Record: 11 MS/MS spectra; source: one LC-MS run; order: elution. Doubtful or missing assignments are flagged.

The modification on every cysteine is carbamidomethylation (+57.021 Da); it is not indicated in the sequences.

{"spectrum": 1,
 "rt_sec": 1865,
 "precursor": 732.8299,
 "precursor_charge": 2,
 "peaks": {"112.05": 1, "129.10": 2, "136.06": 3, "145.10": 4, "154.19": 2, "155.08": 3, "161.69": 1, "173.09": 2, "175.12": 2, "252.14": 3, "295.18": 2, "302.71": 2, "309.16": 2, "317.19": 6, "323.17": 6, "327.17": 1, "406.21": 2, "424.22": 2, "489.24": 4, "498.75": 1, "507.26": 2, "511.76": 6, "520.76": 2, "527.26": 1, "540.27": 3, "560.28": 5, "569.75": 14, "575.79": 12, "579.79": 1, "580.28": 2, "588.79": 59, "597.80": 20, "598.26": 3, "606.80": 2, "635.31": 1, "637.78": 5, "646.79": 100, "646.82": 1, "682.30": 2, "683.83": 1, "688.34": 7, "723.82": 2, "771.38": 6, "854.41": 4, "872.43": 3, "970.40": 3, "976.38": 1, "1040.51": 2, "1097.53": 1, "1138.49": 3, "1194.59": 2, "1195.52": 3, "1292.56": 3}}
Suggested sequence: TAPGPATT(+79.97)QAGDAAR
P(correct): 0.80
Alternative assignments: TAPGPAT(+79.97)TQAGDAAR (confidence 0.15)
Same sequence; the site is what is uncertain.
Assigned peaks for the leading candidate:
  175.12 y1
  317.19 y3
  489.24 y5
  560.28 y6
  688.34 y7
  970.40 y9
  1138.49 y11
  569.75 y11^2+
  1195.52 y12
  598.26 y12^2+
  1292.56 y13
  646.79 y13^2+
  682.30 y14^2+
  173.09 b2
  327.17 b4
  424.22 b5
  771.38 y8-98
  872.43 y9-98
  1040.51 y11-98
  520.76 y11-98^2+
  1097.53 y12-98
  1194.59 y13-98
  597.80 y13-98^2+
  637.78 y13-18^2+
  155.08 b2-18
  252.14 b3-18
  309.16 b4-18
  406.21 b5-18
  145.10 a2
  723.82 parent-18^2+
  323.17 APGP internal

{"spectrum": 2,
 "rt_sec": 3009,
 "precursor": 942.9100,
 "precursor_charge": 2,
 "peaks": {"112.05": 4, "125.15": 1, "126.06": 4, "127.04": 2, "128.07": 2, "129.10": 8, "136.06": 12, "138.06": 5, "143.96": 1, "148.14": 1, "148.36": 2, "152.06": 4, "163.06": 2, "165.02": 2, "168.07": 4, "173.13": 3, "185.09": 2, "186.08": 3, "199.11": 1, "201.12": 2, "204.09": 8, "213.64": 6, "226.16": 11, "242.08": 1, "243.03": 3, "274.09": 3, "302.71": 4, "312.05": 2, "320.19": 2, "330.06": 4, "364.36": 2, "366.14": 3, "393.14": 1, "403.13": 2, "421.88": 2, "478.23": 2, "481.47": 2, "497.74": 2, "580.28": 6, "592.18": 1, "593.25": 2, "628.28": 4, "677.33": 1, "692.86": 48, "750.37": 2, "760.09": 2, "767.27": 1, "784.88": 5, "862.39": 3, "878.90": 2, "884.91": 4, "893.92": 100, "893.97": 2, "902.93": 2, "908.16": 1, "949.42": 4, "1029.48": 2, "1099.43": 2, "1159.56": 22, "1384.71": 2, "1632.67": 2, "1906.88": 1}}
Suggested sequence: SMS(+79.97)DPKPLSPTADESSR
P(correct): 0.75
Alternative assignments: S(+79.97)MSDPKPLSPTADESSR (confidence 0.20)
Same sequence; the site is what is uncertain.
Assigned peaks for the leading candidate:
  478.23 y4
  593.25 y5
  862.39 y8
  949.42 y9
  1159.56 y11
  580.28 y11^2+
  1384.71 y13
  692.86 y13^2+
  750.37 y14^2+
  784.88 y15-98^2+
  403.13 b4-98
  628.28 b6-98
  893.92 parent-98^2+
  173.13 LS-28 internal
  185.09 SP internal
  199.11 PT internal
  201.12 LS internal
  226.16 PK internal

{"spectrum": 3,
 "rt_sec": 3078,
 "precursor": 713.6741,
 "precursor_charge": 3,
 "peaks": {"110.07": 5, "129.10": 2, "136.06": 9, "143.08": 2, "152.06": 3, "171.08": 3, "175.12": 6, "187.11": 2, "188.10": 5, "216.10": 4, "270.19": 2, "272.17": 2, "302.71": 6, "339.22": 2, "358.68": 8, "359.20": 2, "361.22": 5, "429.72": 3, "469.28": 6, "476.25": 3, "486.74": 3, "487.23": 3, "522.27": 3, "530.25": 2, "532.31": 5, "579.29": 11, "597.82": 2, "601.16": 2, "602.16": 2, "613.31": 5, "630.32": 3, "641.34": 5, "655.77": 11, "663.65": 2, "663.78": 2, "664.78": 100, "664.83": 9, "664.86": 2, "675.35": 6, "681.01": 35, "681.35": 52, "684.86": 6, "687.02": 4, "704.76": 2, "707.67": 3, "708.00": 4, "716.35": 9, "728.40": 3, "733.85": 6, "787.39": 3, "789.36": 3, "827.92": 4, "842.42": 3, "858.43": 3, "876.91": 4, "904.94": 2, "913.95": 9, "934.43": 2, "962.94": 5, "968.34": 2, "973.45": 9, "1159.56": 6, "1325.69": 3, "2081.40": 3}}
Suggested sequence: RIS(+79.97)QTSQVSVDAAHGYSPR
P(correct): 0.65
Alternative assignments: RISQTS(+79.97)QVSVDAAHGYSPR (confidence 0.20); RISQT(+79.97)SQVSVDAAHGYSPR (confidence 0.15)
Same sequence; the site is what is uncertain.
Assigned peaks for the leading candidate:
  175.12 y1
  272.17 y2
  359.20 y3
  522.27 y4
  579.29 y5
  716.35 y6
  358.68 y6^2+
  787.39 y7
  858.43 y8
  429.72 y8^2+
  973.45 y9
  487.23 y9^2+
  1159.56 y11
  270.19 b2
  934.43 b17^2+
  339.22 b3-98
  1325.69 b13-98
  681.01 parent-98^3+
  707.67 parent-18^3+
  708.00 parent-17^3+
  110.07 imm H
  681.35 parent-98^3+ isotope

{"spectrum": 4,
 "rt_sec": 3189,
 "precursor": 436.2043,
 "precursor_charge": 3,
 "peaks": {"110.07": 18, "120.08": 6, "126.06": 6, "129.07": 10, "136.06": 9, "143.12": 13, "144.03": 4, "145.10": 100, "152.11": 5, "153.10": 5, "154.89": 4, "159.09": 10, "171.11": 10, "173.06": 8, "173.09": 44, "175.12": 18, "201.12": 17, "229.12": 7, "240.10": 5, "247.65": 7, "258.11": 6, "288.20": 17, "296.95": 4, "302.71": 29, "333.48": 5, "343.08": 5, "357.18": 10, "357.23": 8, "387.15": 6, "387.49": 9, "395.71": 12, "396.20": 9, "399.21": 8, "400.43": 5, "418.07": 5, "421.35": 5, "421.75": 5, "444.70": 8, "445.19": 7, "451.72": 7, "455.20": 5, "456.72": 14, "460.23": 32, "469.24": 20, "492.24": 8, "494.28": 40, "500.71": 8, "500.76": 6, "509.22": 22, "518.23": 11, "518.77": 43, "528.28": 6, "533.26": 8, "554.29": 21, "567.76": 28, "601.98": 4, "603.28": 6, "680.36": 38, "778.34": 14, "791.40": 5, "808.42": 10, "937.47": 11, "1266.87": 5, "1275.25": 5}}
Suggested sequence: TAVEQWHS(+79.97)LR
P(correct): 0.99
Assigned peaks:
  175.12 y1
  288.20 y2
  455.20 y3
  778.34 y5
  518.23 y7^2+
  567.76 y8^2+
  603.28 y9^2+
  173.09 b2
  357.23 y3-98
  494.28 y4-98
  247.65 y4-98^2+
  680.36 y5-98
  808.42 y6-98
  444.70 y6-18^2+
  445.19 y6-17^2+
  937.47 y7-98
  469.24 y7-98^2+
  509.22 y7-18^2+
  518.77 y8-98^2+
  554.29 y9-98^2+
  145.10 a2
  143.12 AV-28 internal
  171.11 AV internal
  201.12 VE-28 internal
  229.12 VE internal
  240.10 EQ-18 internal
  258.11 EQ internal
  357.18 VEQ internal
  110.07 imm H
  159.09 imm W

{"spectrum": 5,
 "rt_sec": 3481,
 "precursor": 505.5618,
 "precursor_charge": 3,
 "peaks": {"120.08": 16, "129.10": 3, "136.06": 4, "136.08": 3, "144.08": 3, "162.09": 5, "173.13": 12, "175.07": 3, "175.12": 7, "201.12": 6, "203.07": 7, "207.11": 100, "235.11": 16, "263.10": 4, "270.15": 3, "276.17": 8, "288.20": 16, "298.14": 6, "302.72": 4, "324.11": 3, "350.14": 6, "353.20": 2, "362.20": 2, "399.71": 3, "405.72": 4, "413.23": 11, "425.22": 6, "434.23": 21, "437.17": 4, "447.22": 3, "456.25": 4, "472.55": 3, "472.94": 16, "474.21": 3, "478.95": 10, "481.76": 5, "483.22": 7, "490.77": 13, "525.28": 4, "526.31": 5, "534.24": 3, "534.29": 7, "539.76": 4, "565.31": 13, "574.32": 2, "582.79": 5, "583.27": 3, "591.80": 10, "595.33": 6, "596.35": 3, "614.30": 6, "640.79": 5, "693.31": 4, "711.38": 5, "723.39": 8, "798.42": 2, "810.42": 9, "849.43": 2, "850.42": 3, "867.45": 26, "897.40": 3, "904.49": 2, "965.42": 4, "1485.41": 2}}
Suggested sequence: SFDSLGSQS(+79.97)LHTR
P(correct): 0.99
Assigned peaks:
  175.12 y1
  276.17 y2
  413.23 y3
  526.31 y4
  693.31 y5
  965.42 y8
  483.22 y8^2+
  539.76 y9^2+
  583.27 y10^2+
  640.79 y11^2+
  235.11 b2
  350.14 b3
  437.17 b4
  595.33 y5-98
  723.39 y6-98
  362.20 y6-98^2+
  810.42 y7-98
  405.72 y7-98^2+
  867.45 y8-98
  434.23 y8-98^2+
  474.21 y8-18^2+
  490.77 y9-98^2+
  534.29 y10-98^2+
  591.80 y11-98^2+
  173.13 SL-28 internal
  175.07 DS-28 internal
  201.12 SL internal
  203.07 DS internal
  263.10 FD internal
  120.08 imm F

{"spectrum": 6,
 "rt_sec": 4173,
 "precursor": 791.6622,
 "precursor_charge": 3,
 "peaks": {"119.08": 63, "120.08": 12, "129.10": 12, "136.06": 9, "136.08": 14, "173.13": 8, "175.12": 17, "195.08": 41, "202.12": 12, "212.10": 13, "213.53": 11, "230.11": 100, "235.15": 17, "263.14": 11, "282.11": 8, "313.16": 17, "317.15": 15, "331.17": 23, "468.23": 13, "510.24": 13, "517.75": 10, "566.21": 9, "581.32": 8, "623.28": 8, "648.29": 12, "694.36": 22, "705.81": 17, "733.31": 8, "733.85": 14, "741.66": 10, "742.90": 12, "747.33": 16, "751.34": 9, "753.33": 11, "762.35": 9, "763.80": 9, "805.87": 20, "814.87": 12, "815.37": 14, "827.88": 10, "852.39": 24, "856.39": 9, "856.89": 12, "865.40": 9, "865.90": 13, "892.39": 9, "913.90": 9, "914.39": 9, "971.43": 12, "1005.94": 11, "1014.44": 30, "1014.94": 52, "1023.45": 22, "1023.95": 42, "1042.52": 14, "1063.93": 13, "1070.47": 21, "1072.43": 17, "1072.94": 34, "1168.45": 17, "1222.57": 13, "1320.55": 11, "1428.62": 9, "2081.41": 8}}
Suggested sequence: TQSNDTSLDSGVDMNELHSS(+79.97)R
P(correct): 0.55
Alternative assignments: TQSNDTSLDSGVDMNELHS(+79.97)SR (confidence 0.40)
Same sequence; the site is what is uncertain.
Assigned peaks for the leading candidate:
  175.12 y1
  566.21 y4
  1168.45 y9
  763.80 y13^2+
  914.39 y16^2+
  1072.43 y19^2+
  230.11 b2
  317.15 b3
  1320.55 b13
  331.17 y3-98
  468.23 y4-98
  581.32 y5-98
  1070.47 y9-98
  1428.62 y13-98
  814.87 y15-98^2+
  865.40 y16-98^2+
  1023.45 y19-98^2+
  1063.93 y19-17^2+
  212.10 b2-18
  202.12 a2
  815.37 y15-98^2+ isotope
  865.90 y16-98^2+ isotope
  1023.95 y19-98^2+ isotope
  1072.94 y19^2+ isotope

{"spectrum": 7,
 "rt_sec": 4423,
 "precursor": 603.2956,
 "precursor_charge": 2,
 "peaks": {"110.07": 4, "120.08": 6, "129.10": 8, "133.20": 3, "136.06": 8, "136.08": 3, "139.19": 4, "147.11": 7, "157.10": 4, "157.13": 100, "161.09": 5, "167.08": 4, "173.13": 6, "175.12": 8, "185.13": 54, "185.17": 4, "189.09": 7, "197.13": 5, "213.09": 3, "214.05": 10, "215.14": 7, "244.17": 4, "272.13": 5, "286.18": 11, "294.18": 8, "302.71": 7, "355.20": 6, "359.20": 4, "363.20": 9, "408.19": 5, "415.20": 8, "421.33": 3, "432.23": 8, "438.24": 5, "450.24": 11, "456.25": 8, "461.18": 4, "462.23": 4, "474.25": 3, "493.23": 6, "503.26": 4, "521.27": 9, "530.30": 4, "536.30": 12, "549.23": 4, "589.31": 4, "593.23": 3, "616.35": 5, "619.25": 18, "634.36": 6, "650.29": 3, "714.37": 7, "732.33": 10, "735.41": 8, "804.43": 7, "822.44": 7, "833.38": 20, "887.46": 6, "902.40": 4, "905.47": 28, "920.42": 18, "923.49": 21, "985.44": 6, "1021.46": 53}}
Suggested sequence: AITSTLASS(+79.97)FK
P(correct): 0.98
Assigned peaks:
  147.11 y1
  294.18 y2
  461.18 y3
  619.25 y5
  732.33 y6
  833.38 y7
  920.42 y8
  1021.46 y9
  185.13 b2
  286.18 b3
  474.25 b5
  129.10 y1-18
  363.20 y3-98
  450.24 y4-98
  521.27 y5-98
  634.36 y6-98
  735.41 y7-98
  408.19 y7-18^2+
  822.44 y8-98
  902.40 y8-18
  923.49 y9-98
  355.20 b4-18
  456.25 b5-18
  157.13 a2
  161.09 TS-28 internal
  189.09 TS internal
  197.13 IT-18 internal
  215.14 IT internal
  120.08 imm F

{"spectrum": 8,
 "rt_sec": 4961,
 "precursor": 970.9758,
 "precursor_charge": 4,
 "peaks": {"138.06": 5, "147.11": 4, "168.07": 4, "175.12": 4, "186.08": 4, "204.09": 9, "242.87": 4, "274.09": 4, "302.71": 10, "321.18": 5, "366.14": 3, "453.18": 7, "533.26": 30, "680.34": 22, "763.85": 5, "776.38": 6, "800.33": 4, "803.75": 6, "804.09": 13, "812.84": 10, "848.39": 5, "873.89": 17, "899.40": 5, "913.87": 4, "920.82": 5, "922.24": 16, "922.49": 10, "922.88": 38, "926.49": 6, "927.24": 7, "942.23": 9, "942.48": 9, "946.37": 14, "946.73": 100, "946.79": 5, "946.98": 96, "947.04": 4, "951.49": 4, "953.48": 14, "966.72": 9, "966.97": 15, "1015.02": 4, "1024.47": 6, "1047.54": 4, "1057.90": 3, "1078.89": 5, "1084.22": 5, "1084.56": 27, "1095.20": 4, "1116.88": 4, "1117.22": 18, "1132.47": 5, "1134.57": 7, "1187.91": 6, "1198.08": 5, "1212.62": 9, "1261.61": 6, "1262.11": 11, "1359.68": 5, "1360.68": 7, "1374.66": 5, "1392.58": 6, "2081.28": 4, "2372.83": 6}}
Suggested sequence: MNQLLSRT(+79.97)PALS(+79.97)PQRPLTTQQPQSGTLKDPDSSK
P(correct): 0.45
Alternative assignments: MNQLLS(+79.97)RTPALS(+79.97)PQRPLTTQQPQSGTLKDPDSSK (confidence 0.40)
Same sequence; the site is what is uncertain.
Assigned peaks for the leading candidate:
  147.11 y1
  321.18 y3
  533.26 y5
  776.38 y7
  1047.54 y10
  1134.57 y11
  1359.68 y13
  680.34 y13^2+
  803.75 y22^3+
  1024.47 b8
  1261.61 b21^2+
  1116.88 b29^3+
  926.49 b8-98
  1374.66 b12-98
  1084.56 b19-98^2+
  966.72 parent-17^4+
  804.09 y22^3+ isotope
  966.97 parent-17^4+ isotope
  1262.11 b21^2+ isotope
  1360.68 y13 isotope

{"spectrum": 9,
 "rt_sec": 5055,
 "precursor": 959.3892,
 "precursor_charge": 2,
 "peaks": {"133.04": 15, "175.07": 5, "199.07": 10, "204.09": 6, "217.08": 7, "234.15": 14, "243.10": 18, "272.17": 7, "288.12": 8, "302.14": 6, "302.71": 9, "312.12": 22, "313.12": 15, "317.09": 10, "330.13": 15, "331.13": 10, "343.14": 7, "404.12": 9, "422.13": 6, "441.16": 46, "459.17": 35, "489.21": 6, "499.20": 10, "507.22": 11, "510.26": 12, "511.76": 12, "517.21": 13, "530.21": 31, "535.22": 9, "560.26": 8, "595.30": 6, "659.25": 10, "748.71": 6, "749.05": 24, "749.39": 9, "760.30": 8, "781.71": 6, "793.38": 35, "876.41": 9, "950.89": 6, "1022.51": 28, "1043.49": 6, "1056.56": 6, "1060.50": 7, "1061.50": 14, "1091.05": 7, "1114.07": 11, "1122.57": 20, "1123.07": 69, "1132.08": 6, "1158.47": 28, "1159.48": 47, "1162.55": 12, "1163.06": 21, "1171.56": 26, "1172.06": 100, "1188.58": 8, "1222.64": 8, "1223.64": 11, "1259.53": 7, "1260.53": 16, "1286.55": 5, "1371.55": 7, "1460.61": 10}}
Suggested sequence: (+42.01)-AESEAETPST(+79.97)PGEFESK
P(correct): 0.90
Alternative assignments: (+42.01)-AESEAETPS(+79.97)TPGEFESK (confidence 0.05)
Same sequence; the site is what is uncertain.
Assigned peaks for the leading candidate:
  234.15 y2
  510.26 y4
  793.38 y7
  1158.47 y10
  1259.53 y11
  243.10 b2
  330.13 b3
  459.17 b4
  530.21 b5
  659.25 b6
  760.30 b7
  876.41 y8-98
  1060.50 y10-98
  312.12 b3-18
  441.16 b4-18
  302.14 a3
  288.12 SEA internal

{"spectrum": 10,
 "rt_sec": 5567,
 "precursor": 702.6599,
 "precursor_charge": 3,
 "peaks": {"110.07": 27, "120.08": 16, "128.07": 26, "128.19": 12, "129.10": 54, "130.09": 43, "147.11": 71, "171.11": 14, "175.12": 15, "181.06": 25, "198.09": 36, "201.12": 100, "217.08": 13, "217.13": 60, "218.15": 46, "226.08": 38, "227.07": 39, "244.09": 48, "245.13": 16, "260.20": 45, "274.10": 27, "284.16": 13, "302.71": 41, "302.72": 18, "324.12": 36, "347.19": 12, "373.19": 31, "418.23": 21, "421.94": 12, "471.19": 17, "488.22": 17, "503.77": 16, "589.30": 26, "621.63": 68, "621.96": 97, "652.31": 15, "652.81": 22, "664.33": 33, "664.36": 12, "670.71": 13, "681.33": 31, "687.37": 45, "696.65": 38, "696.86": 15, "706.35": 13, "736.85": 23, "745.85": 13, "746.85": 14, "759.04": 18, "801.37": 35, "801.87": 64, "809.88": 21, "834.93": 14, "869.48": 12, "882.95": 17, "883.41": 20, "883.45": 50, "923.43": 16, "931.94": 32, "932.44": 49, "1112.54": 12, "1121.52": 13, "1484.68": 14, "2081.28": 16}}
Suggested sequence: QDPFQESGLHLS(+79.97)PTAAEAK
P(correct): 0.99
Assigned peaks:
  147.11 y1
  218.15 y2
  347.19 y3
  418.23 y4
  687.37 y7
  681.33 y13^2+
  745.85 y14^2+
  809.88 y15^2+
  883.41 y16^2+
  931.94 y17^2+
  621.63 y17^3+
  244.09 b2
  488.22 b4
  129.10 y1-18
  130.09 y1-17
  201.12 y2-17
  869.48 y9-98
  503.77 y10-98^2+
  696.86 y14-98^2+
  736.85 y14-18^2+
  801.37 y15-17^2+
  882.95 y17-98^2+
  923.43 y17-17^2+
  226.08 b2-18
  227.07 b2-17
  324.12 b3-17
  471.19 b4-17
  696.65 parent-18^3+
  171.11 GL internal
  217.08 ES internal
  217.13 PF-28 internal
  245.13 PF internal
  274.10 ESG internal
  373.19 PFQ internal
  110.07 imm H
  120.08 imm F
  621.96 y17^3+ isotope
  801.87 y15-17^2+ isotope
  932.44 y17^2+ isotope

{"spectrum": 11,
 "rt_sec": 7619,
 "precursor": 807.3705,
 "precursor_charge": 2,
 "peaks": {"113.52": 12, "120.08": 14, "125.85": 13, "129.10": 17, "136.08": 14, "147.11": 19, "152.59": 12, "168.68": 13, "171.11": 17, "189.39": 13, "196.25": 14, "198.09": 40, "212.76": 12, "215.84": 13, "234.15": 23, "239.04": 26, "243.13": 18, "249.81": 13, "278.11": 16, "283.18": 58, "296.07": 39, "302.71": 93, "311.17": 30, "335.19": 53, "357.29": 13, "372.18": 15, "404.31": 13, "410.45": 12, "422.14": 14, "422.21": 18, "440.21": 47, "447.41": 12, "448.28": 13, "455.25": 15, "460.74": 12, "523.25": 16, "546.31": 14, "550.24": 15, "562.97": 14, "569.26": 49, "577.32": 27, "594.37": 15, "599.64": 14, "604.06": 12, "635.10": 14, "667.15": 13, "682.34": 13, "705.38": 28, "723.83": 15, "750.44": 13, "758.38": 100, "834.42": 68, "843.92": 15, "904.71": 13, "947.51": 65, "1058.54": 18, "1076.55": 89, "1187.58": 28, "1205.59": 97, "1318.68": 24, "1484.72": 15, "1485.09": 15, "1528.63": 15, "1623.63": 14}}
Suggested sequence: S(+79.97)AGLEEIEQELTSK
P(correct): 0.99
Assigned peaks:
  147.11 y1
  234.15 y2
  335.19 y3
  448.28 y4
  577.32 y5
  705.38 y6
  834.42 y7
  947.51 y8
  1076.55 y9
  1205.59 y10
  1318.68 y11
  239.04 b2
  296.07 b3
  129.10 y1-18
  1058.54 y9-18
  1187.58 y10-18
  198.09 b3-98
  311.17 b4-98
  440.21 b5-98
  569.26 b6-98
  682.34 b7-98
  758.38 parent-98^2+
  171.11 GL internal
  243.13 LE internal
  372.18 LEE internal

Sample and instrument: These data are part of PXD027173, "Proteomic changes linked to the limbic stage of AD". Sample: Homo sapiens. Cryostat sections lysed in SDS/DTT, alkylated, ethanol precipitated; lysines chemically acetylated with NAS-d3 for global/acetylome, or Fe(III)-IMAC phosphopeptide enrichment; tryptic digestion; nanoLC C18 on Q Exactive HF-X, top20 or top15 DDA. Experimental condition: material: brain tissue, perirhinal cortex; clinical group: Alzheimer's disease (Braak stage III-IV); extract: Fe(III)-IMAC phosphopeptide enrichment. Proteolysis was carried out with trypsin. For these spectra the fragmentation method was HCD.